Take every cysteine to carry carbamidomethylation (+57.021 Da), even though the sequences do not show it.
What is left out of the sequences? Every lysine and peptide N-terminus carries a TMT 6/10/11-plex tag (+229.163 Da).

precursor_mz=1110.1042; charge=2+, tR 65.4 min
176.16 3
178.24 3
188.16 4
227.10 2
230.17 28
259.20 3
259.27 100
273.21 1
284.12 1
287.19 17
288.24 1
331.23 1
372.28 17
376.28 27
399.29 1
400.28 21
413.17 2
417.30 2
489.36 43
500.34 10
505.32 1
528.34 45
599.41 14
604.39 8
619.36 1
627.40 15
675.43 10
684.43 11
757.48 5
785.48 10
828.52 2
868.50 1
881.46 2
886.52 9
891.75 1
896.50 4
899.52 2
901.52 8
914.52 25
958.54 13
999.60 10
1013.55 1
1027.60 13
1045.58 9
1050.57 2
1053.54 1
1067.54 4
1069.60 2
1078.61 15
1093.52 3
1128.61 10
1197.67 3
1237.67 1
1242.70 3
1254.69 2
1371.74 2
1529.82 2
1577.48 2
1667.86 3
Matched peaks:
* 227.10 = int. PE
* 230.17 = whole tag
* 259.20 = a(1)
* 284.12 = int. GPE
* 287.19 = b(1)
* 372.28 = a(2)
* 376.28 = y(1)
* 400.28 = b(2)
* 413.17 = int. PEAD
* 489.36 = y(2)
* 500.34 = a(3)
* 528.34 = b(3)
* 599.41 = a(4)
* 604.39 = y(3)
* 627.40 = b(4)
* 675.43 = y(4)
* 684.43 = b(5)
* 757.48 = a(6)
* 785.48 = b(6)
* 886.52 = a(7)
* 896.50 = b(7)-H2O
* 901.52 = y(6)
* 914.52 = b(7)
* 958.54 = y(7)
* 999.60 = a(8)
* 1027.60 = b(8)
* 1045.58 = y(8)
* 1128.61 = y(9)-CH4SO
* 1197.67 = b(10)-CH4SO
* 1254.69 = b(11)-CH4SO
Putative peptide: GIQVGTEIM[+15.9949]SGPEADIK
Reliability: 0.99
Modifications: oxidation on M9; Formula: C90[13C]8H165N21[15N]2O32S; Precursor error: +0.8 ppm; Cleavages seen: 15 of 16; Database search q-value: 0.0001; Protein match: Large ribosomal subunit protein uL2 (rplB, P42919); Protein's organism: Bacillus subtilis; Measured neutral mass: 2218.194 Da; Order not fixed by the main ion series: P12-E13

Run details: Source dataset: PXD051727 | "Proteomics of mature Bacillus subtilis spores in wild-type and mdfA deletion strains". Sample from Bacillus subtilis PY79. Sample details: strain: PY79; material: mature spores; extract: high pH reversed-phase peptide fraction; fraction: 3. Proteolytic enzyme: trypsin. Note that the instrument was Orbitrap Fusion.